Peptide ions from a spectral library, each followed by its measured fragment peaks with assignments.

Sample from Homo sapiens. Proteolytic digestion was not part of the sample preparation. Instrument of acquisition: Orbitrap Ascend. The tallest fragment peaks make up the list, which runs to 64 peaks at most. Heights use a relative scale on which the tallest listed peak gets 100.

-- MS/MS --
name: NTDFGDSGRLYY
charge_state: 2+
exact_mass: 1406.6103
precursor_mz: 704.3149
120.081 | 15 imm. F
129.102 | 4
133.086 | 3
135.036 | 5
136.076 | 32 imm. Y
143.082 | 6
146.060 | 4
159.092 | 28
165.055 | 5
171.077 | 11
182.082 | 10 y1
187.088 | 5
188.071 | 35
188.103 | 15 a2
198.088 | 6 b2-H2O
199.071 | 16 b2-NH3
205.097 | 13 internal FG
216.098 | 43 b2
217.082 | 5 internal TD
221.092 | 4
235.107 | 6
259.122 | 4
284.106 | 3
302.113 | 7
313.116 | 4 b3-H2O
314.098 | 4 b3-NH3
319.140 | 14
331.125 | 15 b3
345.144 | 7 y2
385.152 | 5
394.209 | 5
403.161 | 3
421.257 | 4
451.232 | 8
475.011 | 4
494.026 | 6
501.270 | 4
510.022 | 3
519.276 | 5
523.240 | 5 b10-H2O^2
525.289 | 5
540.154 | 3
564.315 | 13
660.382 | 10
663.382 | 30
671.354 | 8 y5
686.304 | 6
695.316 | 6 parent-H2O^2
746.417 | 7
758.386 | 46 y6
764.429 | 11
765.000 | 6
860.465 | 16
873.408 | 19 y7
878.474 | 32
879.462 | 42
930.432 | 100 y8
950.400 | 5 b9
1032.604 | 38
1063.483 | 13 b10
1065.542 | 26
1077.501 | 72 y9
1192.527 | 80 y10
1250.297 | 6
Confidence: firm, 99%

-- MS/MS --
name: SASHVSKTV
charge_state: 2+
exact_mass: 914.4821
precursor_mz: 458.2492
110.071 | 27 imm. H
116.585 | 4
123.204 | 3
129.103 | 15
131.082 | 16 a2
135.034 | 12
136.076 | 6
137.894 | 3
158.093 | 5
159.077 | 4 b2
173.129 | 4
180.077 | 4
201.124 | 14 y2-H2O
209.104 | 10
212.641 | 4
216.134 | 13 internal SK
219.134 | 19 y2
225.099 | 10 internal SH
233.369 | 4
274.633 | 9
315.205 | 5 internal VSK
322.651 | 5
324.169 | 5 internal SHV
332.156 | 7
332.812 | 4
335.698 | 11 y6^2
355.174 | 7 a4
358.165 | 6
365.157 | 7 b4-H2O
367.674 | 2
368.690 | 7
370.709 | 8
379.214 | 22 y7^2
383.168 | 18 b4
390.705 | 15 b8-H2O^2
405.733 | 5
408.716 | 12
411.201 | 7 internal SHVS
414.735 | 8 y8^2
434.262 | 13 y4
440.193 | 5
449.746 | 9
454.241 | 13 a5
464.226 | 6 b5-H2O
482.236 | 23 b5
533.329 | 10 y5
539.295 | 6
569.270 | 15 b6
662.301 | 51
670.390 | 7 y6
697.362 | 20 b7
733.339 | 23
757.426 | 8 y7
798.419 | 48 b8
816.235 | 7
915.490 | 100 parent
Confidence: firm, 99%